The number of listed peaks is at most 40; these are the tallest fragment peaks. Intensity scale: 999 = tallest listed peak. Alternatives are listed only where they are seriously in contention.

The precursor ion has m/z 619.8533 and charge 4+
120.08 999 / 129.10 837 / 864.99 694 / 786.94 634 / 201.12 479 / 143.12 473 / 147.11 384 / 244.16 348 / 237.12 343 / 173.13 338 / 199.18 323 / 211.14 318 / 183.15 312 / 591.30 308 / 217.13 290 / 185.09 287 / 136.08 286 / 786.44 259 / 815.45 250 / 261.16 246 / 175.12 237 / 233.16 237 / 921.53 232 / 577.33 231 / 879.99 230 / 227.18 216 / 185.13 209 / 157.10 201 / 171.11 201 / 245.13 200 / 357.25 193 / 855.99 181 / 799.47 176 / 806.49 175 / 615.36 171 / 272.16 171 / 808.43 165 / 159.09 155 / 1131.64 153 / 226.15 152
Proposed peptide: GLTYTVLPSWVKNLAQYGKPIK, fairly high, 90%
Mods: none
Chemical formula: C118H186N28O30
Theoretical neutral mass: 2475.3890 Da
Backbone bonds with an ion: 8 of 21
Neutral mass: 2475.384 Da
Peak assignments: 147.11 = y1, 357.25 = y3, 1131.64 = y10, 864.99 = y15++, 921.53 = y16++, 577.33 = y20++++, 171.11 = b2, 272.16 = b3, 786.94 = b14++, 129.10 = y1-H2O, 855.99 = y15-H2O++, 143.12 = a2, 244.16 = a3, 615.36 = prec-H2O++++, 136.08 = imm. Y, 159.09 = imm. W

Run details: The sample: run type: standard. The experiment used HCD for fragmentation. Source: synthetic peptides.